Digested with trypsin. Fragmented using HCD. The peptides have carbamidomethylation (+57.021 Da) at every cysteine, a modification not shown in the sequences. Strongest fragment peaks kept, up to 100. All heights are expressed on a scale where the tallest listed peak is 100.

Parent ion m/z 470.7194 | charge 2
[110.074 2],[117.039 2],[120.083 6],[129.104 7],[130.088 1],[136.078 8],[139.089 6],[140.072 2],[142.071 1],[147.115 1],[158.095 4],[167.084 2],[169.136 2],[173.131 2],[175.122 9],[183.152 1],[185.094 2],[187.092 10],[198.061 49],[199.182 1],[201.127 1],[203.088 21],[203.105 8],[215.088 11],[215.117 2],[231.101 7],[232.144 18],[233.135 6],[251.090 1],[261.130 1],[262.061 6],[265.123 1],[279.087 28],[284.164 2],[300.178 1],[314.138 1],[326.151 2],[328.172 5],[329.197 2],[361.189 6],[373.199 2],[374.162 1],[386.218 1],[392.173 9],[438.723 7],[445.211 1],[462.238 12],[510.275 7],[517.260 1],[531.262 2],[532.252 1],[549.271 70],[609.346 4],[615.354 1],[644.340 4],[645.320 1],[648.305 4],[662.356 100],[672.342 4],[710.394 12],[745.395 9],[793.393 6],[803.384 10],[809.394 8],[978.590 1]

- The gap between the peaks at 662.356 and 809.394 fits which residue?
  They sit 147.038 apart, and that matches methionine (M) with oxidation (residue mass 147.035).

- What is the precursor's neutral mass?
  A neutral mass of 939.424 Da follows from (m/z − 1.00728) × 2.

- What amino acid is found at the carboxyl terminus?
  Arginine (R).

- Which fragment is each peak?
  158.095 (y1-17), 173.131 (internal LS-28), 175.122 (y1), 201.127 (internal LS), 203.105 (internal TE-28), 215.088 (b2-64), 215.117 (y2-17), 231.101 (internal TE), 232.144 (y2), 233.135 (internal M(+15.99)L-28), 251.090 (a2), 261.130 (internal M(+15.99)L), 279.087 (b2), 328.172 (b3-64), 361.189 (y3), 374.162 (b3-18), 392.173 (b3), 438.723 (p-64^2), 445.211 (y4-17), 462.238 (y4), 531.262 (y5-18), 549.271 (y5), 644.340 (y6-18), 662.356 (y6), 745.395 (y7-64), 809.394 (y7)

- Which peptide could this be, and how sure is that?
  MM(+15.99)LSTEGR
Probability correct: 0.85
Alternatives: M(+15.99)MLSTEGR [0.15]

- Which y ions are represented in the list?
  y1, y2, y3, y4, y5, y6 and y7.

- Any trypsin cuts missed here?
  No.

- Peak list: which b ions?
  b2 and b3.